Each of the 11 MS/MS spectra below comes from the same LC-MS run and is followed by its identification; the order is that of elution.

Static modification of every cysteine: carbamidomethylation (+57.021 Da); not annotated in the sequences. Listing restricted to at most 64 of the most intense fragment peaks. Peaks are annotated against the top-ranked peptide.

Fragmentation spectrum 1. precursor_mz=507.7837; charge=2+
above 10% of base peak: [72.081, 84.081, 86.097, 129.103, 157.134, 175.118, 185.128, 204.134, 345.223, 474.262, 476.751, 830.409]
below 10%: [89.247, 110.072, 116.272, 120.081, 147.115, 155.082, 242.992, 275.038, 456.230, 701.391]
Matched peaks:
86.097	immonium L/I
157.134	a2
185.128	b2
345.223	y3
175.118	y1
474.262	y4
701.391	y6
Candidate sequences:
* LAENIEGIR (confidence 99%)

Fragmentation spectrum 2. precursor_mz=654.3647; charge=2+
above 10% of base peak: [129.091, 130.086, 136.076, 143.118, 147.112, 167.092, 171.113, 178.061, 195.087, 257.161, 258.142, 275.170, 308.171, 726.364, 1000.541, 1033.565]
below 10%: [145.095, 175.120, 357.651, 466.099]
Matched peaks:
195.087	b2
258.142	y2-NH3
308.171	b3
257.161	y2-H2O
167.092	a2
130.086	y1-NH3
275.170	y2
147.112	y1
Candidate sequences:
* GHLPRPIFDQK (confidence 90%)

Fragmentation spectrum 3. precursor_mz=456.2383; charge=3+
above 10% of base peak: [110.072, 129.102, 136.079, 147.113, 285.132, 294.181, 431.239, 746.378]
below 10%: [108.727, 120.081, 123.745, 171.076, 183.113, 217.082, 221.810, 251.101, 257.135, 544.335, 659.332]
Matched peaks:
129.102	y1-H2O
110.072	immonium H
431.239	y3
294.181	y2
746.378	y6
147.113	y1
120.081	immonium F
Candidate sequences:
* IKTDYSDIHFK (confidence 90%)

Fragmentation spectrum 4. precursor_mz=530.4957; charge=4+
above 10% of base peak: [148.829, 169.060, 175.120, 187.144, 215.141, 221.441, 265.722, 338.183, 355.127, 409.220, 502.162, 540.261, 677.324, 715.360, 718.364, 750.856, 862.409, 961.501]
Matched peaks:
409.220	y3
540.261	y4
175.120	y1
338.183	y2
169.060	b2-H2O
355.127	b4-H2O
502.162	b5-H2O
Candidate sequences:
* EGEGM(ox)VFKDRDEAVMAYR (confidence 90%)

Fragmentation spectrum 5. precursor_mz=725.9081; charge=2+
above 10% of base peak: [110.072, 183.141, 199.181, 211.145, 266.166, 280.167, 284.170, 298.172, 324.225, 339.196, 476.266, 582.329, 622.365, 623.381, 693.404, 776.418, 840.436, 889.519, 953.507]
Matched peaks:
622.365	y6
840.436	y8
211.145	internal PI
110.072	immonium H
693.404	y7
280.167	internal SPI-H2O
953.507	y9
284.170	y2
889.519	y9-CH4SO
582.329	y11++
298.172	internal SPI
324.225	internal PII
Candidate sequences:
* LSSPIIM(ox)APVAAHK (confidence 90%)

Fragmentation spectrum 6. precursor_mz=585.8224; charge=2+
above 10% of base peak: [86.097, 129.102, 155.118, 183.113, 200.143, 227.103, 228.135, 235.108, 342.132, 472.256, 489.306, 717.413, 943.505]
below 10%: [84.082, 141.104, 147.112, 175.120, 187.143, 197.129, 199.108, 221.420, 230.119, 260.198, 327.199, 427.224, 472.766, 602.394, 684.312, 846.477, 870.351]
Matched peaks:
200.143	a2
86.097	immonium L/I
342.132	internal PED
717.413	y6
228.135	b2
943.505	y8
489.306	y4
472.256	y8++
227.103	internal PE
129.102	y1-H2O
199.108	internal PE-CO
602.394	y5
260.198	y2
147.112	y1
84.082	immonium K-NH3
Candidate sequences:
* NIPEDITQLK (confidence 99%)

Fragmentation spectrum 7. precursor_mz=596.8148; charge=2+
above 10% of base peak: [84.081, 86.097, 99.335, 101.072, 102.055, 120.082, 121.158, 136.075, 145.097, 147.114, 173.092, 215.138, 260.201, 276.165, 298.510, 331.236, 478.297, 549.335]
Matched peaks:
145.097	a2
173.092	b2
86.097	immonium L/I
549.335	y5
147.114	y1
331.236	y3
260.201	y2
102.055	immonium E
478.297	y4
120.082	immonium F
84.081	immonium K-NH3
Candidate sequences:
* TAEENVAFALK (confidence 95%)

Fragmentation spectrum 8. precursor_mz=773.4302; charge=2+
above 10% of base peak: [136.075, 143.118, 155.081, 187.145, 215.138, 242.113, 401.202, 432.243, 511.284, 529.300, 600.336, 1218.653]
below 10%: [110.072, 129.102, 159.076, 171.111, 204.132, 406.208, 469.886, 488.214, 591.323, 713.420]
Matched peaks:
529.300	y5
187.145	a2
215.138	b2
600.336	y6
511.284	y5-H2O
136.075	immonium Y
432.243	y4
155.081	internal PG
1218.653	y12
242.113	internal PGS
713.420	y7
129.102	y1-H2O
Candidate sequences:
* TLLPGSTYIAPPSTK (confidence 90%)

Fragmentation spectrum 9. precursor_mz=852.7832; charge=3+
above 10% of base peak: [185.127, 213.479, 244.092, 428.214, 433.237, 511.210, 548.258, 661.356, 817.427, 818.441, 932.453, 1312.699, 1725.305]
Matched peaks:
1312.699	y13
817.427	y8
244.092	internal QD
433.237	y4
661.356	y6
428.214	b4
185.127	b2
932.453	y9
548.258	y5
Candidate sequences:
* AIQDVNAQFEKPAIVDGVLDTNAK (confidence 90%)

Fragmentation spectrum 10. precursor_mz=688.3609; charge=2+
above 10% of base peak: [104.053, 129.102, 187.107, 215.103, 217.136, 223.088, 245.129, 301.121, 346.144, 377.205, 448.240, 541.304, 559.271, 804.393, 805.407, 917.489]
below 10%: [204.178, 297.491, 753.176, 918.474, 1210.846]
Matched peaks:
187.107	a2
215.103	b2
346.144	b3
917.489	y8
104.053	immonium M
448.240	y4
377.205	y3
129.102	y1-H2O
559.271	y5-NH3
Candidate sequences:
* DVMLLDLQATEK (confidence 90%)

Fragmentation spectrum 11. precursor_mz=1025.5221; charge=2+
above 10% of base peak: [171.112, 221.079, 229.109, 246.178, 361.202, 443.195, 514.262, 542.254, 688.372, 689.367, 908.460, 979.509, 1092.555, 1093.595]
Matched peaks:
688.372	y6
443.195	internal PMVD
1092.555	y10
908.460	y8
979.509	y9
361.202	y3
246.178	y2
171.112	b2
Candidate sequences:
* GLVESMANGVLAGYPMVDVK (confidence 90%)

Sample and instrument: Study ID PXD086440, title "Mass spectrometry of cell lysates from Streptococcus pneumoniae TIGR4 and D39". The study covers Streptococcus pneumoniae TIGR4 and Streptococcus pneumoniae D39. Cell lysates of Streptococcus pneumoniae strains TIGR4, a TIGR4 prp deletion mutant and D39 were fractionated by size-exclusion chromatography to identify an unknown protease. Protein bands from SDS-PAGE of the collected fractions were excised and identified by LC-MS/MS. Filtered lysates separated on Superdex 75 SEC; fractions 4-5 concentrated (10 kDa cutoff), run on 12% SDS-PAGE, Coomassie-stained bands excised and trypsin-digested; LC-MS/MS on Q Exactive HF. Conditions of this sample: strain: TIGR4; genotype: wild type; material: cell lysate; extract: size-exclusion fractions 4-5, >10 kDa, SDS-PAGE band. The digesting enzyme was trypsin. Source instrument: Q Exactive HF.